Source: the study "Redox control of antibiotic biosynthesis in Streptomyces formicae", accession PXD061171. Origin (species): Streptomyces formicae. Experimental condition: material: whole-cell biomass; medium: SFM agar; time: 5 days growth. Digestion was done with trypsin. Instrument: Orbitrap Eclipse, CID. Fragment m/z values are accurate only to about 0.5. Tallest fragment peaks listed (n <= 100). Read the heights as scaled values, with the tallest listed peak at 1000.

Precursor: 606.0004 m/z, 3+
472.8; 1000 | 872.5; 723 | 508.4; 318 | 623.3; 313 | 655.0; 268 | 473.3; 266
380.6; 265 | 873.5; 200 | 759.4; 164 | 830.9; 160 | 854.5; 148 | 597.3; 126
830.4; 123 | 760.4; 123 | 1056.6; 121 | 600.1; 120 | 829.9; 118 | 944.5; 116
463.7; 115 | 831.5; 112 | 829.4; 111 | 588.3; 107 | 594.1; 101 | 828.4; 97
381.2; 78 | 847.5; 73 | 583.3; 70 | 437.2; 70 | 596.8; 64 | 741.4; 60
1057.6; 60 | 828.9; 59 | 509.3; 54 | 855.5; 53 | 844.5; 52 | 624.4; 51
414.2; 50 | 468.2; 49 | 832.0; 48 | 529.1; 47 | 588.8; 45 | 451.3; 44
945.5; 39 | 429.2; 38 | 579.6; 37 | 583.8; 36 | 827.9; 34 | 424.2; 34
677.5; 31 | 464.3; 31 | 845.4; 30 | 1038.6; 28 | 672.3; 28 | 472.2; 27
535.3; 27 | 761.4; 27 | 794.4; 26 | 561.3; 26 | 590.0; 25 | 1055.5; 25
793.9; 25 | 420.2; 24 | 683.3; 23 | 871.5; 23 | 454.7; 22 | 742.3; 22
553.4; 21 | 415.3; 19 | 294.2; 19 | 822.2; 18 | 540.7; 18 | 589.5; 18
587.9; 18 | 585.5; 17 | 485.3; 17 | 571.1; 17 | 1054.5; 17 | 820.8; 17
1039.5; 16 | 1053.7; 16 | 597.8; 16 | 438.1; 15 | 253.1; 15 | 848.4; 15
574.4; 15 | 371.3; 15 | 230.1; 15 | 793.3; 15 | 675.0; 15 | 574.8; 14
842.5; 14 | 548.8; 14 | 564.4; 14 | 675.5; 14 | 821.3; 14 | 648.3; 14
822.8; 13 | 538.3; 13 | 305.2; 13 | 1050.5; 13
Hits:
1. [TMTpro]-YFGSIPSHDGK[TMTpro]	0.99
PTMs: a TMTpro tag on the N-terminus and a TMTpro tag on K11
Calculated mass: 1814.9812 Da
Precursor mass error: -1.0 ppm
Matched intensity: 67%
Bond coverage: 9 of 10
From protein: Zinc protease (KY5_5973, A0A291QH06)
Residues: 224-234
Organism: Streptomyces formicae
Observed mass: 1814.979 Da
Order taken from the database: F2-G3
Peak labels: 380.6 = y4(2+) or b4(2+); 424.2 = y5(2+); 451.3 = y1; 463.7 = y6-H2O(2+); 468.2 = b1; 472.8 = y6(2+); 508.4 = y2; 509.3 = y2+i; 588.3 = b8-H2O(2+); 597.3 = b8(2+) or b2-H2O; 600.1 = precursor-H2O(3+); 623.3 = y3; 624.4 = y3+i; 655.0 = b9(2+); 672.3 = b3; 683.3 = b10(2+); 741.4 = b4-H2O; 742.3 = b4-H2O+i; 759.4 = b4; 760.4 = y4; 761.4 = y4+i; 829.4 = y5-H2O; 830.4 = y5-NH3; 847.5 = y5; 848.4 = y5+i; 854.5 = b5-H2O; 855.5 = b5-H2O+i; 872.5 = b5; 873.5 = b5+i; 944.5 = y6; 945.5 = y6+i; 1056.6 = b7